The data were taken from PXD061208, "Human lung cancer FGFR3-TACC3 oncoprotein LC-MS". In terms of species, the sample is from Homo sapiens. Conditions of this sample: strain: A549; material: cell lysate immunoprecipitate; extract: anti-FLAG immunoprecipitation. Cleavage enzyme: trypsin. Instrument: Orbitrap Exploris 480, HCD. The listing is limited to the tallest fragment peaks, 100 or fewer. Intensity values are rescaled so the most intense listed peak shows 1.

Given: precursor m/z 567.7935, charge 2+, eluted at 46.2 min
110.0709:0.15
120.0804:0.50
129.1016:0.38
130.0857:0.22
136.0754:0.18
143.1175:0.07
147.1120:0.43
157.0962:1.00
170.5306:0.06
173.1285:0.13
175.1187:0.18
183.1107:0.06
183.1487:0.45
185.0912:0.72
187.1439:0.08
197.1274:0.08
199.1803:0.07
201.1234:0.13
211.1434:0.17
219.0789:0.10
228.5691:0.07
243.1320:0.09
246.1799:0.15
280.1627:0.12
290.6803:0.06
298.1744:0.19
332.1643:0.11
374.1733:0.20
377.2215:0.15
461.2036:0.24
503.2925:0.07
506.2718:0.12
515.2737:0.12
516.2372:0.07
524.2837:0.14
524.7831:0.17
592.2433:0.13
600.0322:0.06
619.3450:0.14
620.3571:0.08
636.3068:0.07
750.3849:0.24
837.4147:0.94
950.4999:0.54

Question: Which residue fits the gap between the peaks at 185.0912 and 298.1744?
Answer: Gap 113.0832: leucine or isoleucine (L/I), residue mass 113.0841.

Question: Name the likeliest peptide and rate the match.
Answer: SPLSMLEMVK
Reliability: very high

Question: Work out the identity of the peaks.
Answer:
129.1016 → y1-H2O
130.0857 → y1-NH3
147.1120 → y1
157.0962 → a2
173.1285 → internal-LS-CO
183.1107 → internal-LS-H2O
183.1487 → internal-PL-CO
185.0912 → b2
201.1234 → internal-LS
211.1434 → internal-PL
219.0789 → internal-SM
243.1320 → internal-LE
246.1799 → y2
280.1627 → b3-H2O
298.1744 → b3
332.1643 → internal-LSM
374.1733 → internal-MLE
377.2215 → y3
461.2036 → internal-SMLE
515.2737 → y9-H2O(2+)
524.2837 → y9(2+)
524.7831 → y9(2+) isotope
619.3450 → y5
750.3849 → y6
837.4147 → y7
950.4999 → y8

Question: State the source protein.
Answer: Protein MMS22-like (MMS22L, Q6ZRQ5), residues 454 to 463.